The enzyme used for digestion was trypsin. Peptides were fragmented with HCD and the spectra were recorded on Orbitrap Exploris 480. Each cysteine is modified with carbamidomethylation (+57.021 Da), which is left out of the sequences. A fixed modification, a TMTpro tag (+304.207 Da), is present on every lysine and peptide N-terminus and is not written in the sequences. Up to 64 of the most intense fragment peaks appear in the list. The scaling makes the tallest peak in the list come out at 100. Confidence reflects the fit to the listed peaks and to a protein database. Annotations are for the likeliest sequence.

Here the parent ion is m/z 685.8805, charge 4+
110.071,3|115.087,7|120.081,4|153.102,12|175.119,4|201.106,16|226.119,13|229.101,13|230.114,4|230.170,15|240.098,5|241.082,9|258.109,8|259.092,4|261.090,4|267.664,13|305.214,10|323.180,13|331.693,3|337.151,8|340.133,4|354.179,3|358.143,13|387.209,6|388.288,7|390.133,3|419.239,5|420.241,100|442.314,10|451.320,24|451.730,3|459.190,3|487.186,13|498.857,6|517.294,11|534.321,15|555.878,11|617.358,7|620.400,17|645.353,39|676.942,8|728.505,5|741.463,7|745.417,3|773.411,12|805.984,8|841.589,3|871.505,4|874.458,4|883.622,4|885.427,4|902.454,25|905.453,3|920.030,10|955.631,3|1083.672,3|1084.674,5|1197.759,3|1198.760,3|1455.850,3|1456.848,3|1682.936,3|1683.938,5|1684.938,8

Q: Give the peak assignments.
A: 201.106 PM-CO internal; 226.119 PQ internal; 229.101 PM internal; 230.114 QE-CO internal; 240.098 QE-H2O internal; 241.082 EE-H2O internal; 258.109 QE internal; 259.092 EE internal; 261.090 ME internal; 305.214 intact tag; 340.133 EPM-H2O internal; 354.179 PQQ internal; 358.143 EPM internal; 390.133 MEE internal; 420.241 b1; 442.314 y2²⁺; 451.320 y1; 487.186 EPME internal; 498.857 y3²⁺; 517.294 b2; 555.878 y4²⁺; 617.358 a3; 620.400 y5²⁺; 645.353 b3; 676.942 y6²⁺; 741.463 y7²⁺; 745.417 a4; 773.411 b4; 805.984 y8²⁺; 871.505 y9²⁺; 874.458 a5; 883.622 y2; 885.427 b5-NH3; 902.454 b5; 920.030 y10²⁺

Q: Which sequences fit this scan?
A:
1) DPQQEPMEEIENLKK (99%)